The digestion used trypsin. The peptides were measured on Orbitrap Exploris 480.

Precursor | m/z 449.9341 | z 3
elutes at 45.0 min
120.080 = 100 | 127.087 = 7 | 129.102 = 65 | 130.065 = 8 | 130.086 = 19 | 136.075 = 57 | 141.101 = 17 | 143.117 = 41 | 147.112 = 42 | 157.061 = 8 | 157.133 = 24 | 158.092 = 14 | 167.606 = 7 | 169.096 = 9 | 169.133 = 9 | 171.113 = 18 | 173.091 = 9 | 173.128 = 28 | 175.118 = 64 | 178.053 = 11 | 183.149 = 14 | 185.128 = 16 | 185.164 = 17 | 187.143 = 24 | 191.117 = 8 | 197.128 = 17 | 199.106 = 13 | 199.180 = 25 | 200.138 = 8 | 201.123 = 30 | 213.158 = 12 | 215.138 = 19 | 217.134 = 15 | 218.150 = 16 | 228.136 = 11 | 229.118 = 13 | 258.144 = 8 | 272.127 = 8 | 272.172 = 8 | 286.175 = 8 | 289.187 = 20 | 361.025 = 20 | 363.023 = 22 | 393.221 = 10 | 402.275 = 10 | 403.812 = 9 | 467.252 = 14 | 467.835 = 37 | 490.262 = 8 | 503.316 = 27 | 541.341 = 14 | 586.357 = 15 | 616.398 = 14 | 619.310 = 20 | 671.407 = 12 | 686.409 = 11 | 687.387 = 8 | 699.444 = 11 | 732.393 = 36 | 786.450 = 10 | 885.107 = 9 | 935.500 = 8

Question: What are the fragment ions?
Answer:
ion	m/z
y1 +K	147.112
y2 +A	218.150
y3 +A	289.187
y4 +L	402.275
y5 +T	503.316
y6 +L	616.398
b4	490.262
b5 +E	619.310
b6 +L	732.393
y1-H2O	129.102
y1-NH3	130.086
y2-H2O	200.138
y2-NH3	201.123
internal-TLA	286.175
imm(Y)	136.075

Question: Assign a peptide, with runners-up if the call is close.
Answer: {"KPTYELLTLAAK": "99%"}

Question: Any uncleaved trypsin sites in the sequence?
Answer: No.

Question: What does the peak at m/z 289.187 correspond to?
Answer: You are looking at y3 at m/z 289.187, which corresponds to the last 3 residues (AAK), charge 1+.